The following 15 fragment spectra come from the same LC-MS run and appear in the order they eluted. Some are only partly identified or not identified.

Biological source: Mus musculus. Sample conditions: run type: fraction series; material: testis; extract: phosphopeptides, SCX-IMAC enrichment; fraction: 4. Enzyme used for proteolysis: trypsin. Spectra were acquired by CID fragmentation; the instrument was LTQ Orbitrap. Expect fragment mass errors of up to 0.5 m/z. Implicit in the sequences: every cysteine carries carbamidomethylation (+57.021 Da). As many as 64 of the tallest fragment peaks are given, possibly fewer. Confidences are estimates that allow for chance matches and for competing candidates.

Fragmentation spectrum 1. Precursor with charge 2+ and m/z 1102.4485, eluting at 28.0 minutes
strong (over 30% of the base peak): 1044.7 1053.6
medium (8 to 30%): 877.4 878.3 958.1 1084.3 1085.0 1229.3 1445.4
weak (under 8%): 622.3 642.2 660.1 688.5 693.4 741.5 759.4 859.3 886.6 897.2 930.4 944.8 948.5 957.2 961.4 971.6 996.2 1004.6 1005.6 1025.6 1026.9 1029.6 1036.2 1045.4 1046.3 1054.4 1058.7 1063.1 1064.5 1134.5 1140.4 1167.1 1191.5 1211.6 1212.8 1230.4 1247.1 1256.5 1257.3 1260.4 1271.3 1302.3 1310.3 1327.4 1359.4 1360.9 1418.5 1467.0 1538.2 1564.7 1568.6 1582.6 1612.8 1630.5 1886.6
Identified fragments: 622.3 y6, 693.4 y7, 877.4 y9, 948.5 y10, 1134.5 y12, 1191.5 y13, 1445.4 y15, 759.4 b7, 1256.5 b12, 1327.4 b13, 1582.6 b16, 859.3 y9-H2O, 930.4 y10-H2O, 1045.4 y11-H2O, 1229.3 b13-H3PO4, 1310.3 b13-NH3, 1564.7 b16-H2O, 1053.6 p-H3PO4^2, 1046.3 y11-H2O M+1, 1230.4 b13-H3PO4 M+1, 1257.3 b12 M+1
Leading candidate: VTDEENASS[Phospho]GADAPSASDTTAK, 50%; alternatively VTDEENAS[Phospho]SGADAPSASDTTAK, 45%

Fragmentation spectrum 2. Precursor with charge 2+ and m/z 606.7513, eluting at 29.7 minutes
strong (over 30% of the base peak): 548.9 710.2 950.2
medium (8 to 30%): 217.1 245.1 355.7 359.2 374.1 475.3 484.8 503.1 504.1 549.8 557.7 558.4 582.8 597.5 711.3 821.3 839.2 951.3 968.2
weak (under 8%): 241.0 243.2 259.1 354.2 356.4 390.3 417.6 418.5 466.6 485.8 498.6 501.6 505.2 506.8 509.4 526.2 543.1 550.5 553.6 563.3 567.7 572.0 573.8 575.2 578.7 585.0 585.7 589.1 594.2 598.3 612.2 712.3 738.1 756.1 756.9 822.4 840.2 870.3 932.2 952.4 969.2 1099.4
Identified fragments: 359.2 y3, 526.2 y4, 710.2 y6, 355.7 y6^2, 839.2 y7, 968.2 y8, 484.8 y8^2, 1099.4 y9, 245.1 b2, 374.1 b3, 503.1 b4, 612.2 y6-H3PO4, 821.3 y7-H2O, 870.3 y8-H3PO4, 950.2 y8-H2O, 756.1 b7-H3PO4, 217.1 a2, 557.7 p-H3PO4^2, 597.5 p-H2O^2, 504.1 b4 M+1, 711.3 y6 M+1, 822.4 y7-H2O M+1, 840.2 y7 M+1, 969.2 y8 M+1
Leading candidate: LMEEPSS[Phospho]PSR, 95%
Order not shown by the fragments: P5-S6, P8-R10

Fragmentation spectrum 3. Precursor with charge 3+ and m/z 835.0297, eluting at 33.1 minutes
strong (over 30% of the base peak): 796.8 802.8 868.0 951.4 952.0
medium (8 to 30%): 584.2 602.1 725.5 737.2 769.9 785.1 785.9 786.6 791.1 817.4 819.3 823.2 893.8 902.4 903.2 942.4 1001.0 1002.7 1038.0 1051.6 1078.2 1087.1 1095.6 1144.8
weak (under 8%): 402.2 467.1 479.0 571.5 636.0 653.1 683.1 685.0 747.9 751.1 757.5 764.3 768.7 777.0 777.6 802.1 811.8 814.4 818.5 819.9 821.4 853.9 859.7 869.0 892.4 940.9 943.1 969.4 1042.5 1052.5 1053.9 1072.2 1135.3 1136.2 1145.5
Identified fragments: 571.5 y5, 725.5 y7, 892.4 y8, 683.1 y12^2, 791.1 y14^2, 868.0 y16^2, 951.4 y17^2, 1001.0 y18^2, 1087.1 y20^2, 1144.8 y21^2, 402.2 b4, 902.4 y17-H3PO4^2, 942.4 y17-H2O^2, 1038.0 y20-H3PO4^2, 1095.6 y21-H3PO4^2, 584.2 b6-H2O, 757.5 b15-H3PO4^2, 602.1 b6 or y17-H3PO4^3, 819.3 y15^2 or y16-H3PO4^2, 1002.7 y19-H3PO4^2 or y9-H2O, 1051.6 y19^2 or y10-H3PO4, 802.8 p-H3PO4^3
Leading candidate: SQDATVS[Phospho]PGSEQSEKS[Phospho]PGPIVSR, 90%
Order not shown by the fragments: S1-Q2, P8-G9, S10-E11, Q12-K15, P17-G18, P19-R23

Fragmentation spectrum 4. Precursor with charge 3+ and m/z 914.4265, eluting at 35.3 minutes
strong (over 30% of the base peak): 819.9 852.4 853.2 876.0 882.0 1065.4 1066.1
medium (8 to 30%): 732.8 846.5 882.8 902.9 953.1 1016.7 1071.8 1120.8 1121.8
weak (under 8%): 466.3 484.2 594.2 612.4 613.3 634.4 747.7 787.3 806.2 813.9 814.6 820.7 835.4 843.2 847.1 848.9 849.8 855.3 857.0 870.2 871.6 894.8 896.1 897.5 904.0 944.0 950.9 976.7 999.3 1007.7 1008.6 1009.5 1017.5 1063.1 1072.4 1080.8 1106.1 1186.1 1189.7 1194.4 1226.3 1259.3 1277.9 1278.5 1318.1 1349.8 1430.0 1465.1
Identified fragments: 732.8 y12^2, 953.1 y16^2, 1065.4 y18^2, 1186.1 y20^2, 852.4 y22^3, 484.2 b5, 612.4 b6, 1080.8 y19-H3PO4^2, 1120.8 y19-H2O^2, 846.5 y22-H2O^3, 466.3 b5-H2O, 950.9 b18-H3PO4^2, 1016.7 y18-H3PO4^2 or y17^2, 882.0 p-H3PO4^3, 613.3 b6 M+1
Leading candidate: VSPSIQPQPQSQPTS[Phospho]LSRNTSVS[Phospho]R, 15%; alternatively VSPSIQPQPQSQPTS[Phospho]LSRNTS[Phospho]VSR, 15%; alternatively VSPSIQPQPQSQPTSLS[Phospho]RNTSVS[Phospho]R, 15%; alternatively VSPSIQPQPQSQPTSLS[Phospho]RNTS[Phospho]VSR, 10%; alternatively anything else, 45%

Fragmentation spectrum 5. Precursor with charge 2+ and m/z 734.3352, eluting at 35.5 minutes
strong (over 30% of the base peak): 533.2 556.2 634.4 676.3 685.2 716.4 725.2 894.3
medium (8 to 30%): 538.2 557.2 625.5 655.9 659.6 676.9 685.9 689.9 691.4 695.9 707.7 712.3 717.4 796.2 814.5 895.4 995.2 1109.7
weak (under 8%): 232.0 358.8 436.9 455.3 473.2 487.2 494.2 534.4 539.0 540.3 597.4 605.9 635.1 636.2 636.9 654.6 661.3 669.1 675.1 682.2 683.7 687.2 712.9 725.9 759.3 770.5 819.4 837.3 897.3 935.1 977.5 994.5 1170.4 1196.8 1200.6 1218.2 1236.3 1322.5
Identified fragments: 232.0 y2, 533.2 y5, 814.5 y8, 995.2 y9, 1109.7 y10, 605.9 y11^2, 634.4 y12^2, 473.2 b5, 977.5 y9-H2O, 625.5 y12-H2O^2, 455.3 b5-H2O, 556.2 b6-H3PO4, 837.3 b9-H3PO4, 685.2 p-H3PO4^2, 725.2 p-H2O^2, 557.2 b6-H3PO4 M+1
Leading candidate: TVGTNT[Phospho]PPSPGFGR, 98%
Order not shown by the fragments: T1-V2, P7-S9, P10-F12, G13-R14

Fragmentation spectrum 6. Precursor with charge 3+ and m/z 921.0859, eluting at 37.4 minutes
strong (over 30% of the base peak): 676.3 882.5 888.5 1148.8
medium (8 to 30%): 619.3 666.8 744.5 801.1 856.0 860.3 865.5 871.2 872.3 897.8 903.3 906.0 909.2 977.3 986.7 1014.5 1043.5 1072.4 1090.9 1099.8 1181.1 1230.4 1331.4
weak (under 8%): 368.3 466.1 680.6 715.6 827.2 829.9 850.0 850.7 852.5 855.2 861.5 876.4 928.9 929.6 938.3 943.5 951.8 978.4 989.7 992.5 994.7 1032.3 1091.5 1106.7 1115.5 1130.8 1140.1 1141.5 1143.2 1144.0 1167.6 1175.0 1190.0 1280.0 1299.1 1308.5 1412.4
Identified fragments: 619.3 y6, 676.3 y7, 860.3 y9, 1331.4 y14, 744.5 y15^2, 801.1 y16^2, 909.2 y18^2, 992.5 y19^2, 1148.8 y22^2, 466.1 b4, 986.7 b18^2, 1043.5 b19^2, 1072.4 b20^2, 1014.5 y11-H2O, 943.5 y19-H3PO4^2, 1090.9 y21-H2O^2, 1190.0 y23-H3PO4^2, 1143.2 b10-H2O, 994.7 b19-H3PO4^2, 666.8 b12-H3PO4^2 or y14^2, 865.5 y17^2 or b15^2, 1099.8 y21^2 or y22-H3PO4^2, 1230.4 y23-NH3^2 or y23-H2O^2, 888.5 p-H3PO4^3, 861.5 y9 M+1
Leading candidate: ANVT[Phospho]PQSS[Phospho]SELRPTTTAALGSGQEAK, 75%; alternatively ANVTPQS[Phospho]S[Phospho]SELRPTTTAALGSGQEAK, 10%; alternatively ANVT[Phospho]PQS[Phospho]SSELRPTTTAALGSGQEAK, 5%; alternatively ANVT[Phospho]PQSSS[Phospho]ELRPTTTAALGSGQEAK, 5%

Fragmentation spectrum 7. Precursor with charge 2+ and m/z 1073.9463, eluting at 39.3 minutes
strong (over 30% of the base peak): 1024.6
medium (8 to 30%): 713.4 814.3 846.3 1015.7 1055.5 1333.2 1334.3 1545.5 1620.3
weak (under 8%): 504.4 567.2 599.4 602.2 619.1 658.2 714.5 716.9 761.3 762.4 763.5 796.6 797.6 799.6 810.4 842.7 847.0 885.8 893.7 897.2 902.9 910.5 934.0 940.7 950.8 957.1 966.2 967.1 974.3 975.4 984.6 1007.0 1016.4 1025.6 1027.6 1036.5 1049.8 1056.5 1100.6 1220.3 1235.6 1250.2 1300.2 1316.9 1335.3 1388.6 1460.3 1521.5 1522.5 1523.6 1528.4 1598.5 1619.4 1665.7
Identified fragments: 814.3 y9, 1545.5 y15, 897.2 b7, 1220.3 b9, 1333.2 b10, 1024.6 p-H3PO4^2, 1334.3 b10 M+1
Leading candidate: RYS[Phospho]DPPTYCLPPSSGQANG, 45%; alternatively RYSDPPT[Phospho]YCLPPSSGQANG, 35%; alternatively RY[Phospho]SDPPTYCLPPSSGQANG, 5%; alternatively anything else, 15%

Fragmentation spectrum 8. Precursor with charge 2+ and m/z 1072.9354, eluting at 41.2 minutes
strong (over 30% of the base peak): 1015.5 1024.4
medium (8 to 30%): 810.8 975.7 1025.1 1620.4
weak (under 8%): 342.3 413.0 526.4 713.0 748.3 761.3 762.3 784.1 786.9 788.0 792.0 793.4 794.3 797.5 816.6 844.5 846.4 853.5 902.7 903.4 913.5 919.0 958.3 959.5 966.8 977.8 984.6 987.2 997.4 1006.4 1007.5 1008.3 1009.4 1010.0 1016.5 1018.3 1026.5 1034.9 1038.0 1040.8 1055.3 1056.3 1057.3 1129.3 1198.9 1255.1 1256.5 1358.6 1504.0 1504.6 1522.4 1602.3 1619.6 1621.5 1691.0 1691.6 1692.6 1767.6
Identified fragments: 793.4 y7, 1619.6 y14, 1015.5 y18^2, 342.3 b3, 526.4 b5, 1504.6 y13-H2O, 713.0 y13-H3PO4^2, 853.5 y16-H3PO4^2, 1024.4 p-H3PO4^2
Leading candidate: DIILAPESCEGS[Phospho]PSSAHS[Phospho]K, 30%; alternatively DIILAPESCEGS[Phospho]PSS[Phospho]AHSK, 25%; alternatively DIILAPESCEGS[Phospho]PS[Phospho]SAHSK, 15%; alternatively DIILAPES[Phospho]CEGSPSSAHS[Phospho]K, 5%; alternatively anything else, 25%

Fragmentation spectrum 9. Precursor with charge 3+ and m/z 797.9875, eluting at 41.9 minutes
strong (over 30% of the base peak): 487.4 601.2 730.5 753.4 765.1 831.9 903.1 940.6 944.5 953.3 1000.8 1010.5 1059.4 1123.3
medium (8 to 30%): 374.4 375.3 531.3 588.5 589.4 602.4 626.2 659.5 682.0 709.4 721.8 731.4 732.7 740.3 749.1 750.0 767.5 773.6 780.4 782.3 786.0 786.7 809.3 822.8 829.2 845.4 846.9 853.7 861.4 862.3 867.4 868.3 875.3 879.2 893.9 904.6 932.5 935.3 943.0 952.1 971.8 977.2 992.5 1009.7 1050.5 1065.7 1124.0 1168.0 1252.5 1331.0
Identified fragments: 374.4 y3, 487.4 y4, 588.5 y5, 659.5 y6, 730.5 y7, 845.4 y8, 932.5 y9, 531.3 y10^2, 809.3 b7, 831.9 b14^2, 867.4 b15^2, 903.1 b16^2, 953.3 b17^2, 1059.4 b19^2, 1123.3 b20^2, 682.0 b12-H3PO4^2, 721.8 b12-H2O^2, 853.7 b16-H3PO4^2, 893.9 b16-H2O^2, 904.6 b17-H3PO4^2, 944.5 b17-H2O^2, 1050.5 b19-H2O^2, 731.4 y7 M+1
Leading candidate: TGS[Phospho]TS[Phospho]SKEDDYESDAATIVQK, 15%; alternatively TGS[Phospho]TSS[Phospho]KEDDYESDAATIVQK, 10%; alternatively TGSTS[Phospho]S[Phospho]KEDDYESDAATIVQK, 10%; alternatively T[Phospho]GS[Phospho]TSSKEDDYESDAATIVQK, 10%; alternatively anything else, 55%

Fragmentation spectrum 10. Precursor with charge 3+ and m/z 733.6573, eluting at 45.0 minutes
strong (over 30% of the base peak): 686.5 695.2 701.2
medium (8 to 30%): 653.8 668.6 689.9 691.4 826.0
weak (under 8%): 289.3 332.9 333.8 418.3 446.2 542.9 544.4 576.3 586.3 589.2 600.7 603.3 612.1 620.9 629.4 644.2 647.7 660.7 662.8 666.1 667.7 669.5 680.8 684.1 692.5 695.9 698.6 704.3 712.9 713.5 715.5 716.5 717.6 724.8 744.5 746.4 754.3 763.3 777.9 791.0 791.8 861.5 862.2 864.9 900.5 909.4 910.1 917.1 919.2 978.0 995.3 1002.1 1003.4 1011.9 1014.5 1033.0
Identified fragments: 746.4 y7, 861.5 y8, 712.9 y13^2, 826.0 y15^2, 909.4 y16^2, 862.2 b7, 620.9 b11-H3PO4^2, 763.3 b14-H3PO4^2, 978.0 b18-H3PO4^2, 701.2 p-H3PO4^3
Leading candidate: TS[Phospho]LS[Phospho]PESHPIEDGITLSQK, 55%; alternatively T[Phospho]SLS[Phospho]PESHPIEDGITLSQK, 40%

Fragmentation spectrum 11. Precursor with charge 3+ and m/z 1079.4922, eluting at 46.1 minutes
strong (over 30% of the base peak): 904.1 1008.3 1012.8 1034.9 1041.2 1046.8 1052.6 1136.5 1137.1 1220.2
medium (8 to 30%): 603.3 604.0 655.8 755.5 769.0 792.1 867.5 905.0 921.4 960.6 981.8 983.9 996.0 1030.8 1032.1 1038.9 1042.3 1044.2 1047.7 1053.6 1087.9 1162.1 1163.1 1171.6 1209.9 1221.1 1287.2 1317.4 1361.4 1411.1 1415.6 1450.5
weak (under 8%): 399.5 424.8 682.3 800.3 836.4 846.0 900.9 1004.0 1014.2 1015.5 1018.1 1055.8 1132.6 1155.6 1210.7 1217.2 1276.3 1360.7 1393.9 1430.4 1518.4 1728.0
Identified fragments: 603.3 y5, 655.8 y11^2, 904.1 y16^2, 960.6 y17^2, 1004.0 y18^2, 1052.6 y19^2, 1087.9 y20^2, 1136.5 y21^2, 1220.2 y22^2, 1411.1 y25^2, 983.9 y26^3, 1012.8 y27^3, 867.5 b8-H3PO4, 1132.6 b11-H3PO4, 755.5 b14-H2O^2 or y13^2, 1046.8 p-H3PO4^3
Leading candidate: TVSET[Phospho]SLS[Phospho]PAPSLPEAAQRPEEPVPEAMR, 30%; alternatively TVS[Phospho]ETSLS[Phospho]PAPSLPEAAQRPEEPVPEAMR, 30%; alternatively TVSETS[Phospho]LS[Phospho]PAPSLPEAAQRPEEPVPEAMR, 25%; alternatively T[Phospho]VSETSLS[Phospho]PAPSLPEAAQRPEEPVPEAMR, 10%

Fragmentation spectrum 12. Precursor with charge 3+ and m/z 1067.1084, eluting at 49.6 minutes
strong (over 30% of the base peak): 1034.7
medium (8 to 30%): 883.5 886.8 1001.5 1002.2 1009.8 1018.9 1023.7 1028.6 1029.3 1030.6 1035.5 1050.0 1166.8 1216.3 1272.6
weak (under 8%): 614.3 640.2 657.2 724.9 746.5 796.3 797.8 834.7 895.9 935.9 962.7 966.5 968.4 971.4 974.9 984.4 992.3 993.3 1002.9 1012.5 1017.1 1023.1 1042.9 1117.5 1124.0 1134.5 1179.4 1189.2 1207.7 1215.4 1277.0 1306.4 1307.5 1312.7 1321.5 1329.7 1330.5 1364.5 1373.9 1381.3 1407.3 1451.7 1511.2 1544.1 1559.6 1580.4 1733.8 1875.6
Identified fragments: 796.3 y6, 1307.5 y10, 883.5 y14^2, 984.4 y16^2, 1329.7 y22^2, 886.8 y22^3, 657.2 b6, 1117.5 b10, 1030.6 b18^2, 1381.3 b24^2, 1166.8 y20-H3PO4^2, 640.2 b6-NH3, 1028.6 b9-H2O or y18-H3PO4^2, 1034.7 p-H3PO4^3
Leading candidate: LSLNNDIFEADSDSDQQS[Phospho]DTKEDIS[Phospho]PR, 35%; alternatively LSLNNDIFEADSDS[Phospho]DQQSDTKEDIS[Phospho]PR, 30%; alternatively LSLNNDIFEADSDSDQQSDT[Phospho]KEDIS[Phospho]PR, 10%; alternatively LSLNNDIFEADS[Phospho]DSDQQSDTKEDIS[Phospho]PR, 5%; alternatively anything else, 20%

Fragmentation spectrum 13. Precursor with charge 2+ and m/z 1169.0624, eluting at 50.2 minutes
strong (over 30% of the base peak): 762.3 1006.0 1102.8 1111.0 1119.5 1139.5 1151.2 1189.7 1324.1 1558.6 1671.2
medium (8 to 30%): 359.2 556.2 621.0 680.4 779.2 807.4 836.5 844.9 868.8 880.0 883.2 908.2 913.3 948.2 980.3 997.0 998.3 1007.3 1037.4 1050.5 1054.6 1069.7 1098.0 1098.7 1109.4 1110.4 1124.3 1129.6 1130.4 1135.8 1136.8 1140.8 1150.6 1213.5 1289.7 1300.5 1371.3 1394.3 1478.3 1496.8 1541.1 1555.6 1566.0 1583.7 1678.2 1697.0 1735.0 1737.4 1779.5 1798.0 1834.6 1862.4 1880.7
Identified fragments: 359.2 y3, 883.2 y7, 998.3 y8, 1213.5 y10, 1300.5 y11, 1558.6 y14, 1006.0 y18^2, 836.5 b8, 1037.4 b10, 1583.7 b15, 1697.0 b16, 1798.0 b17, 1109.4 y9-NH3, 1289.7 y12-H3PO4, 762.3 b7-NH3
Leading candidate: LVNPLELGNSSSQDEITT[Phospho]PSR, 75%; alternatively LVNPLELGNSSSQDEIT[Phospho]TPSR, 5%; alternatively LVNPLELGNSSSQDEITTPS[Phospho]R, 5%

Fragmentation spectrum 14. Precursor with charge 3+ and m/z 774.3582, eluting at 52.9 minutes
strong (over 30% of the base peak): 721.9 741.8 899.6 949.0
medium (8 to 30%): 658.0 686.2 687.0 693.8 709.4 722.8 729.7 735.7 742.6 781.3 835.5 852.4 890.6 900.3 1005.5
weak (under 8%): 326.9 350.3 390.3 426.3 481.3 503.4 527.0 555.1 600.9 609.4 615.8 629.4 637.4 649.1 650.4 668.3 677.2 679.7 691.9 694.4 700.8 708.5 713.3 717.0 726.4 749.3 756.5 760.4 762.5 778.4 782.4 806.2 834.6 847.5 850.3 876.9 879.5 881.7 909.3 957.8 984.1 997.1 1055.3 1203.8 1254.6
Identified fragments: 390.3 y3, 503.4 y4, 629.4 y11^2, 658.0 y12^2, 721.9 y14^2, 778.4 y15^2, 899.6 y17^2, 949.0 y18^2, 1005.5 y19^2, 879.5 b8, 637.4 y13-H3PO4^2, 729.7 y15-H3PO4^2, 890.6 y17-H2O^2, 900.3 y18-H3PO4^2, 693.8 y20-H2O^3, 426.3 b5-H3PO4, 668.3 b7-H3PO4, 781.3 b8-H3PO4, 852.4 b9-H3PO4, 686.2 y13^2 or y21-H3PO4^3, 741.8 p-H3PO4^3, 782.4 b8-H3PO4 M+1
Leading candidate: S[Phospho]GSIVELLAGGGSSCS[Phospho]PVLSRK, 40%; alternatively SGS[Phospho]IVELLAGGGSSCS[Phospho]PVLSRK, 25%; alternatively S[Phospho]GSIVELLAGGGSS[Phospho]CSPVLSRK, 10%; alternatively S[Phospho]GSIVELLAGGGS[Phospho]SCSPVLSRK, 10%; alternatively anything else, 15%

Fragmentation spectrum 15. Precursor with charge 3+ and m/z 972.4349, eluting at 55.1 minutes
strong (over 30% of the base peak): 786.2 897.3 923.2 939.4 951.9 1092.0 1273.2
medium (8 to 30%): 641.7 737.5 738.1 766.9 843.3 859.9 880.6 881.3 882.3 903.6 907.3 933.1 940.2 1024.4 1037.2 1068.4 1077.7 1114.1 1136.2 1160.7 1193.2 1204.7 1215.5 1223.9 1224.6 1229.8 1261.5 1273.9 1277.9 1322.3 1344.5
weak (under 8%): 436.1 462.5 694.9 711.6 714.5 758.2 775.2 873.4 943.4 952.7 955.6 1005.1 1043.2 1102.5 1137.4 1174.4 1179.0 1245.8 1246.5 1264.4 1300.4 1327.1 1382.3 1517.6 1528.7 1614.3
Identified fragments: 786.2 y13^2, 859.9 y14^2, 903.6 y15^2, 951.9 y16^2, 1273.2 y22^2, 1344.5 b13, 955.6 b18^2, 737.5 y13-H3PO4^2, 1273.9 y23-H3PO4^2, 1246.5 b13-H3PO4, 1322.3 b25-H3PO4^2, 1092.0 y18^2 or b20^2, 939.4 p-H3PO4^3
Leading candidate: SALVTSSSS[Phospho]LPSFPS[Phospho]TLSWSRDESAR, 20%; alternatively SALVTSSSS[Phospho]LPSFPSTLS[Phospho]WSRDESAR, 20%; alternatively SALVTSSSS[Phospho]LPSFPSTLSWSRDES[Phospho]AR, 15%; alternatively SALVTSSSS[Phospho]LPSFPSTLSWS[Phospho]RDESAR, 15%; alternatively anything else, 30%